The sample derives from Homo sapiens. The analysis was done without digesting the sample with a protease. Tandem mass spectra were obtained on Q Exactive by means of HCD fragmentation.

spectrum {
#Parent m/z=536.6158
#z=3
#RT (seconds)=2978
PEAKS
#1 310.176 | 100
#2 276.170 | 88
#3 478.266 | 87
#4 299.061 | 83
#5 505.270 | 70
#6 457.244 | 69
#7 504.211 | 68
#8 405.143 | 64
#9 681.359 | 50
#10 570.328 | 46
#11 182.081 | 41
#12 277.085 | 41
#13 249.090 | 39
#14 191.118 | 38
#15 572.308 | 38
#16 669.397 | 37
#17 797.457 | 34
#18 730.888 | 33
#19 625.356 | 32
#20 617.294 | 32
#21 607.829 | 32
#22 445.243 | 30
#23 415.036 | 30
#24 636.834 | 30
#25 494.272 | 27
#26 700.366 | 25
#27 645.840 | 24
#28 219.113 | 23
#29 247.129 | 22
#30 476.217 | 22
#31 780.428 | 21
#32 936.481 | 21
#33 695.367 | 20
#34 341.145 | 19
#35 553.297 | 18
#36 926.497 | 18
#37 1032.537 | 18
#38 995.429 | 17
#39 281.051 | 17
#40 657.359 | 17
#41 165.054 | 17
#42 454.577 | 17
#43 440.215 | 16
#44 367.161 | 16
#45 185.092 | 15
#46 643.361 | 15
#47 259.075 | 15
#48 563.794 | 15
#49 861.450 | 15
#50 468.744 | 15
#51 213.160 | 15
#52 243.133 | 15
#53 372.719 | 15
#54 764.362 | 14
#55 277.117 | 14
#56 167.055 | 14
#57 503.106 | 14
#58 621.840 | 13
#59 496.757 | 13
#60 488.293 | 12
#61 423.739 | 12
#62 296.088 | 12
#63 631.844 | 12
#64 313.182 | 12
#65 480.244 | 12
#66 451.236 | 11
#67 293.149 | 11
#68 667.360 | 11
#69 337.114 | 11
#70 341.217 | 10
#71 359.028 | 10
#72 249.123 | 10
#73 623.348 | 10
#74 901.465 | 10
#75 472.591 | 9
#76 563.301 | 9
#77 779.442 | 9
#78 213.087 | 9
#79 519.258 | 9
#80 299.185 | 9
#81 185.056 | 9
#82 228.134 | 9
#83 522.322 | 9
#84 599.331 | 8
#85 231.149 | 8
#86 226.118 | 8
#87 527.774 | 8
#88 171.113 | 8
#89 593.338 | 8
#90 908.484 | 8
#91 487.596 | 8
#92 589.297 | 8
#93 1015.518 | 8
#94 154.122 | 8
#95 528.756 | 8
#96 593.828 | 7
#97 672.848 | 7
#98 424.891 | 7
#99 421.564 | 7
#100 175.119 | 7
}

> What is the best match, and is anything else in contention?
FAIRHFENKFAVE (secure, 99%)

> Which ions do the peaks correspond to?
  191.118 a2
  219.113 b2
  247.129 y2
  313.182 b5++
  451.236 b7++
  487.596 y12+++
  488.293 b4
  563.301 b9-H2O++
  563.794 b9-NH3++
  572.308 b9++
  625.356 b5
  636.834 b10-H2O++
  645.840 b10++
  672.848 b11-NH3++
  681.359 b11++
  695.367 y11++
  730.888 b12++
  901.465 b7
  1015.518 b8
Likely co-fragmented peptide: M(+15.99)EQVIFKY [z=2] - y1 182.081, b2 277.085, y2 310.176, b3 405.143, y3 457.244, b4 504.211, y4 570.328, b5 617.294, y5 669.397, b6 764.362, y6 797.457, y7 926.497